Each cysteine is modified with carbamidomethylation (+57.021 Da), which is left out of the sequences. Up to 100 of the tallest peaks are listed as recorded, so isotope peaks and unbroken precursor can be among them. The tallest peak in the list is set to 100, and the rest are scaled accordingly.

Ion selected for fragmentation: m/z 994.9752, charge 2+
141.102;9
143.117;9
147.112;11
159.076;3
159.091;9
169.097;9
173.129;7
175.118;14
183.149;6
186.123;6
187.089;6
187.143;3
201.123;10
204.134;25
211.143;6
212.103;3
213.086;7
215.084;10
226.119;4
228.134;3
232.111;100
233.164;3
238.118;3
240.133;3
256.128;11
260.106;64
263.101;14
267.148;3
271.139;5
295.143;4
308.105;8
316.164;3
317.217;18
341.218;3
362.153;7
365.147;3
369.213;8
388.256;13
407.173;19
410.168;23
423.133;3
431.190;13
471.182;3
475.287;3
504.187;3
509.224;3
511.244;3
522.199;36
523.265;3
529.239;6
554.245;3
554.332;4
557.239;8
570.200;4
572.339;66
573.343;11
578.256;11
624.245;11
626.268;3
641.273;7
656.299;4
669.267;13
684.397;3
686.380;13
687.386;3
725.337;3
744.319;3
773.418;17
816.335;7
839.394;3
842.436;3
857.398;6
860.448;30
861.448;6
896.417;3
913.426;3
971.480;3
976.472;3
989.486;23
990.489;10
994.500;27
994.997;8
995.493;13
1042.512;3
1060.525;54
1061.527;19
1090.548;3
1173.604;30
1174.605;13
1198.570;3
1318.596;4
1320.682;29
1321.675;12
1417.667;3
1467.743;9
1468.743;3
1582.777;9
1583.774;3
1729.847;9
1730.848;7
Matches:
* CVFDFFIAESSNPSALGK, 0.99
Monoisotopic mass: 1987.9350 Da
Intensity explained: 72%
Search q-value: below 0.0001
Protein: Saccharopine dehydrogenase NADP binding domain-containing protein (PHATRDRAFT_41409, B7GE54)
Position in protein: 1105-1122
Order not fixed by the main ion series: C1-V2
Labelled peaks:
  147.112 y1
  204.134 y2
  317.217 y3
  388.256 y4
  475.287 y5
  572.339 y6
  686.380 y7
  773.418 y8
  860.448 y9
  989.486 y10
  1060.525 y11
  1173.604 y12
  1320.682 y13
  1467.743 y14
  1582.777 y15
  1729.847 y16
  260.106 b2
  407.173 b3
  522.199 b4
  669.267 b5
  816.335 b6
  186.123 y2-H2O
  554.332 y6-H2O
  842.436 y9-H2O
  971.480 y10-H2O
  1042.512 y11-H2O
  504.187 b4-H2O
  232.111 a2
  641.273 a5
  159.076 int. SA
  212.103 int. NP
  238.118 int. PSA-H2O
  256.128 int. PSA
  263.101 int. FD
  267.148 int. FF-CO
  295.143 int. FF
  369.213 int. PSAL
  410.168 int. FDF
  557.239 int. FDFF
  573.343 y6 isotope
  687.386 y7 isotope
  861.448 y9 isotope
  990.489 y10 isotope
  1061.527 y11 isotope
  1174.605 y12 isotope
  1321.675 y13 isotope
  1468.743 y14 isotope
  1583.774 y15 isotope
  1730.848 y16 isotope

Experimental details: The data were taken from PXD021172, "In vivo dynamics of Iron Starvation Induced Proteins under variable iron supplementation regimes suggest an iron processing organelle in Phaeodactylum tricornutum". Sample origin: Phaeodactylum tricornutum. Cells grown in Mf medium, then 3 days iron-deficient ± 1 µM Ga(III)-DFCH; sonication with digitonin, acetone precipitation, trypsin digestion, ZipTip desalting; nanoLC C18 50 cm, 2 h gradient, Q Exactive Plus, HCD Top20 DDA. Sample conditions: material: cells. Cleaved with trypsin. Note that the instrument was Q Exactive Plus.